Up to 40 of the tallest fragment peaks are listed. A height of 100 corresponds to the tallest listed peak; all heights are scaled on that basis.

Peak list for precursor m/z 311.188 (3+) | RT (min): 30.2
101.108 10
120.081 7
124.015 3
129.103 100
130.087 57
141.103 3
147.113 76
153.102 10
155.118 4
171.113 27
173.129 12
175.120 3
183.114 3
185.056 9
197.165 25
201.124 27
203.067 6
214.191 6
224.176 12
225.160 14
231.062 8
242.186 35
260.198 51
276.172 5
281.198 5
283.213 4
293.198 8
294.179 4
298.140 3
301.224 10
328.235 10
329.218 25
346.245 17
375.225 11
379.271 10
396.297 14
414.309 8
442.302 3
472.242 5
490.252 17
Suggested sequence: KISIDDIK
Posterior probability: 0.99
PTMs: none | Intensity explained: 74% | From protein: Outer membrane protein beta-barrel domain-containing protein (HMPREF9195_01888, A0AA87NTM2) | Position in protein: 96-103 | Measured neutral mass: 930.542 Da
Fragment annotation:
129.103,y_1-H2O
147.113,y_1
130.087,y_1-NH3
260.198,y_2
242.186,b_2
201.124,internal IS
329.218,b_3
490.252,y_4
225.160,b_2-NH3
173.129,internal IS-CO
224.176,b_2-H2O
375.225,y_3
301.224,a_3
101.108,a_1
231.062,internal DD
414.309,a_4
203.067,internal DD-CO
214.191,a_2
472.242,y_4-H2O
442.302,b_4
183.114,internal IS-H2O

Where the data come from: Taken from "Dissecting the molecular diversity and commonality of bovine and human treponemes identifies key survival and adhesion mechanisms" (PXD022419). The sample: material: cell pellet. Peptides were generated by digestion with trypsin. The instrument in this experiment was Q Exactive.